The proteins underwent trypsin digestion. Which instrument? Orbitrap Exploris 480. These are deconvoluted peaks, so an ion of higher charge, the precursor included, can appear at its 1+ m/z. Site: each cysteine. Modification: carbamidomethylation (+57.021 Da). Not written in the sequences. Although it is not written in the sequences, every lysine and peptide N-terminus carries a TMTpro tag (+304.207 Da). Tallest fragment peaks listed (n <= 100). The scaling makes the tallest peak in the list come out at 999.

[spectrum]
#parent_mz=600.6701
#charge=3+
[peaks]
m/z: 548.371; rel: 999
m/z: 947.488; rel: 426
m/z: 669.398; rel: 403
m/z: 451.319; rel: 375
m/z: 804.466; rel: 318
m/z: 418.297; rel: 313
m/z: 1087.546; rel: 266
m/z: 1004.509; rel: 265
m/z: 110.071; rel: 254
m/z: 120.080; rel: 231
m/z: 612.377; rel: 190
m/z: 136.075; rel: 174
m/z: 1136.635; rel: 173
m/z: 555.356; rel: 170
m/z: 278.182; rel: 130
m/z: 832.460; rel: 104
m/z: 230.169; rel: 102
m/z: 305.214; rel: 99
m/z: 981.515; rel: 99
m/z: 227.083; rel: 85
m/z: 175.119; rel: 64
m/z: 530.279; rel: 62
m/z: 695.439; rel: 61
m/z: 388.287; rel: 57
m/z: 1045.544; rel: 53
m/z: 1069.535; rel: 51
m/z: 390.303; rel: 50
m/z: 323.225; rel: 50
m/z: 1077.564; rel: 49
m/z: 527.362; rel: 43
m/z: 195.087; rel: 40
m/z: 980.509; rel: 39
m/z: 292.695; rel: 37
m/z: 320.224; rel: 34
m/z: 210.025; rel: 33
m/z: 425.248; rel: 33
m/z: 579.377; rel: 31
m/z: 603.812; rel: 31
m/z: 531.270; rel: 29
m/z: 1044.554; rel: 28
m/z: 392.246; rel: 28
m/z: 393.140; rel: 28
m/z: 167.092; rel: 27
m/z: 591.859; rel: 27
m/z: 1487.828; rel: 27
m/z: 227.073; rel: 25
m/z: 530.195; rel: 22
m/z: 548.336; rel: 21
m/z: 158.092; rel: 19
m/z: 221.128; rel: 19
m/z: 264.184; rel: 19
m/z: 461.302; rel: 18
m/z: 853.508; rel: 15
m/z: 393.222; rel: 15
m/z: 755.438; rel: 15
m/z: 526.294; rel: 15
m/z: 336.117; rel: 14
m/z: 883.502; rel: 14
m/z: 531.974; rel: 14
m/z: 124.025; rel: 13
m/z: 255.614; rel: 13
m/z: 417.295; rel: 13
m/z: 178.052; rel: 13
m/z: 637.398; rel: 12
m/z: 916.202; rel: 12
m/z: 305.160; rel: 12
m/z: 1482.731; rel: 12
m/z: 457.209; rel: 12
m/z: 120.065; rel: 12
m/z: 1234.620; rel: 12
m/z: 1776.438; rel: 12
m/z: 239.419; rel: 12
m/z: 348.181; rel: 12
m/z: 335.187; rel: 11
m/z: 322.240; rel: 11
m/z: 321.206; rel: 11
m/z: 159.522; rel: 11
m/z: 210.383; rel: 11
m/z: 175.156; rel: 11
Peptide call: LHGGYDGTFPK
Estimated confidence: very high
Chemical formula: C71[13C]14H128N16[15N]4O22; Calculated mass: 1798.9863 Da; Peptide ends: one end was not made by the enzyme; Residues whose order the peaks leave open: none
Peak identities: 451.32 is y1, 548.37 is y2, 695.44 is y3, 853.51 is y5, 418.30 is b1, 555.36 is b2, 278.18 is b2++, 612.38 is b3, 669.40 is b4, 832.46 is b5, 947.49 is b6, 1004.51 is b7, 1087.55 is b8-H2O, 1234.62 is b9-H2O, 390.30 is a1, 527.36 is a2, 804.47 is a5, 167.09 is HG-CO internal, 195.09 is HG internal, 336.12 is GYD internal, 393.14 is GGYD internal, 110.07 is immonium H, 120.08 is immonium F, 136.08 is immonium Y, 305.21 is cleaved tag